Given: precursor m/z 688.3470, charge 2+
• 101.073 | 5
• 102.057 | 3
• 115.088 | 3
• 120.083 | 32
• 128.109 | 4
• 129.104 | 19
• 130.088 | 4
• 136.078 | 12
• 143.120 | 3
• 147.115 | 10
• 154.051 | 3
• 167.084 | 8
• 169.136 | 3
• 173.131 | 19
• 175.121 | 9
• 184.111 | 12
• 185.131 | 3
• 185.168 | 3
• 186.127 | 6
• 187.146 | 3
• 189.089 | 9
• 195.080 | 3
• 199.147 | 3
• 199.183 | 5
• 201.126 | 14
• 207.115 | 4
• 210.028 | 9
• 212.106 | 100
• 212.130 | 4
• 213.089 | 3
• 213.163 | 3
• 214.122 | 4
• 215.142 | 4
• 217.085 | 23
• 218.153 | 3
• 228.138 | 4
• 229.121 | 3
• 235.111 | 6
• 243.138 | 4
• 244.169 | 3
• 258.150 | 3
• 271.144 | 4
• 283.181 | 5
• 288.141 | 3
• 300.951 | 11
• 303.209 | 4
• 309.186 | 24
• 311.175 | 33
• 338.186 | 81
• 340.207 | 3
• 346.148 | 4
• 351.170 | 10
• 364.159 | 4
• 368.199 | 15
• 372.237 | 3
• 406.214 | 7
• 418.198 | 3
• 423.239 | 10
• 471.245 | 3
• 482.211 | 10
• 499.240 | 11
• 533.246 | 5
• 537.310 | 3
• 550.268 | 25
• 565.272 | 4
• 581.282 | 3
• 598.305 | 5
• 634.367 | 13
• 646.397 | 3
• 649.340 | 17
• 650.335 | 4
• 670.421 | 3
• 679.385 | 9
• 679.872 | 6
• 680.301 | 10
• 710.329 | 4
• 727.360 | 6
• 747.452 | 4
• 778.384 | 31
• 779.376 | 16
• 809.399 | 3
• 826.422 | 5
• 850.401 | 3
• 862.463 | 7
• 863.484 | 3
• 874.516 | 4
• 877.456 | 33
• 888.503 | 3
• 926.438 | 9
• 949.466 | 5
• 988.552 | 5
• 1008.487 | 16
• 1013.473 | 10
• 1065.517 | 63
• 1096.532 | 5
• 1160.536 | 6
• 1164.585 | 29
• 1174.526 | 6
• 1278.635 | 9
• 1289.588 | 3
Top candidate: PNVGMVEVPDYR
Chance of being right: 99%
Chemical formula: C60H94N16O19S | Share of listed intensity explained: 59% | Cleavages seen: 10 of 11 | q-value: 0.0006 | From protein: Ribosome-binding ATPase YchF (ychF, A0AAW9KBN5) | Location: 39-50 | Neutral mass: 1374.679 Da | Cleavage: one end was not made by the enzyme | Order taken from the database: P9-D10
What each peak is:
m/z 102.057: Imm-E
m/z 136.078: Imm-Y
m/z 175.121: y1
m/z 184.111: a2
m/z 186.127: NV-CO internal
m/z 195.080: b2-NH3
m/z 201.126: VE-CO internal
m/z 212.106: b2
m/z 213.089: PD internal
m/z 214.122: NV internal
m/z 229.121: VE internal
m/z 271.144: NVG internal
m/z 283.181: a3
m/z 288.141: VGM internal
m/z 311.175: b3
m/z 338.186: y2
m/z 351.170: b4-NH3
m/z 368.199: b4
m/z 471.245: a5
m/z 482.211: b5-NH3
m/z 499.240: b5
m/z 533.246: y4-NH3
m/z 550.268: y4
m/z 581.282: b6-NH3
m/z 598.305: b6
m/z 649.340: y5
m/z 710.329: b7-NH3
m/z 727.360: b7
m/z 778.384: y6
m/z 809.399: b8-NH3
m/z 826.422: b8
m/z 877.456: y7
m/z 1008.487: y8
m/z 1065.517: y9
m/z 1164.585: y10
m/z 1278.635: y11

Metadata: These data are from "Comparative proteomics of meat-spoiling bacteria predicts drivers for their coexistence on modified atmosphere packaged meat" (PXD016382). Recorded for this sample: material: bacterial cells; medium: meat simulation medium; time: exponential growth phase. The digest was prepared with trypsin. Mass spectrometer: Q Exactive HF-X. Fragmentation method: HCD.